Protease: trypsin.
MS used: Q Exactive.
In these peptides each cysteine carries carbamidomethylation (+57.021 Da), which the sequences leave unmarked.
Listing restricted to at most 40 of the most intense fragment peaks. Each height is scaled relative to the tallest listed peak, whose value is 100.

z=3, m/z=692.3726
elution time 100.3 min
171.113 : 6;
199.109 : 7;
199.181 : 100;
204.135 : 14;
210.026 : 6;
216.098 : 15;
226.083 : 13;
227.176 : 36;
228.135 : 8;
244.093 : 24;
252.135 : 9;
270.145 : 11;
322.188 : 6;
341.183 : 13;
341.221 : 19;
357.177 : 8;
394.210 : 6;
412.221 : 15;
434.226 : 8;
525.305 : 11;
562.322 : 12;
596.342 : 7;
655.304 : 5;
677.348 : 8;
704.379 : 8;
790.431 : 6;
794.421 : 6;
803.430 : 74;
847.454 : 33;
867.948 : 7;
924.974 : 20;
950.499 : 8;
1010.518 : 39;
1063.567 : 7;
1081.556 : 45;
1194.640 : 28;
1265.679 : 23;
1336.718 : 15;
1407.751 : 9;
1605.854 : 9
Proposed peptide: IINEPTAAALAYGLDKTEGK [very strong]
Monoisotopic mass: 2074.0946 Da; Error: +0.6 ppm; Intensity explained: 93%; Backbone bonds with an ion: 15 of 19
Marked peaks: 171.113 (internal GL), 199.109 (internal PT), 199.181 (a2), 204.135 (y2), 216.098 (internal NE-CO), 226.083 (internal NE-H2O), 227.176 (b2), 228.135 (internal IN), 244.093 (internal NE), 252.135 (internal PTA-H2O), 270.145 (internal PTA), 341.183 (internal PTAA), 341.221 (b3), 357.177 (internal INE), 412.221 (internal PTAAA), 434.226 (y4), 525.305 (internal PTAAAL), 562.322 (y5), 677.348 (y6), 704.379 (y14(2+)), 790.431 (y7), 794.421 (y16-H2O(2+)), 803.430 (y16(2+)), 847.454 (y8), 867.948 (y17(2+)), 924.974 (y18(2+)), 1010.518 (y9), 1081.556 (y10), 1194.640 (y11), 1265.679 (y12), 1336.718 (y13), 1407.751 (y14), 1605.854 (y16)